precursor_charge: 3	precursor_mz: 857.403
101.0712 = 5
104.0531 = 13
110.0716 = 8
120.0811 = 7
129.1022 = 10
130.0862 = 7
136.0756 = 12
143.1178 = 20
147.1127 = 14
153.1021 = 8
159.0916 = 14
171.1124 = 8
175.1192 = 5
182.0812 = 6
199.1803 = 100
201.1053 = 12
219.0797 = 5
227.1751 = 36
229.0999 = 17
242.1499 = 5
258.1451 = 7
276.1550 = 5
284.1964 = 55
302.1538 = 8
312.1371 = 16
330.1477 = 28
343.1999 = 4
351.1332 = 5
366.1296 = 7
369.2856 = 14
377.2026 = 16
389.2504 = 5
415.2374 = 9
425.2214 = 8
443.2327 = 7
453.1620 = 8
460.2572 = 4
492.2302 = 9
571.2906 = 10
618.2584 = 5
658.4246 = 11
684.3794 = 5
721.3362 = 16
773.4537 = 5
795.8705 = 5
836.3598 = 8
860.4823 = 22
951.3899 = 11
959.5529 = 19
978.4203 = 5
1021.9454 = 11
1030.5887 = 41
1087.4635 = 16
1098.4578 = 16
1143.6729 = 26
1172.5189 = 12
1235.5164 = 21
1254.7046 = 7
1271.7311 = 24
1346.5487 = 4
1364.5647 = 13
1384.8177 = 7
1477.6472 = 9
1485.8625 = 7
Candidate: LIGIMSSYDLLEHFDDTQDTEK
Match confidence: firm
Close rivals: nothing close
Theoretical neutral mass: 2569.1894 Da; Taxon: Drosophila melanogaster; Precursor neutral mass: 2569.187 Da; Order not fixed by the main ion series: S7-D9, T17-Q18
Fragment ions: y1 147.11, y2 276.16, y3 377.20, y4 492.23, y6 721.34, y7 836.36, y8 951.39, y9 1098.46, y10 1235.52, y10(2+) 618.26, y11 1364.56, y12 1477.65, y13(2+) 795.87, y16(2+) 978.42, y17(2+) 1021.95, y18(2+) 1087.46, y20(2+) 1172.52, b2 227.18, b3 284.20, y1-18 129.10, y1-17 130.09, y2-18 258.15, y11-18 1346.55, b7-18 684.38, a2 199.18, int. IG-28 143.12, int. IG 171.11, int. MS 219.08, int. GIM 302.15, int. SYD 366.13, int. IGIM 415.24, int. SSYD 453.16, imm(Q) 101.07, imm(M) 104.05, imm(H) 110.07, imm(F) 120.08, imm(Y) 136.08

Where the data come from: Sample origin: Drosophila melanogaster. Protein digestion was performed with trypsin. These are HCD spectra acquired on Q Exactive.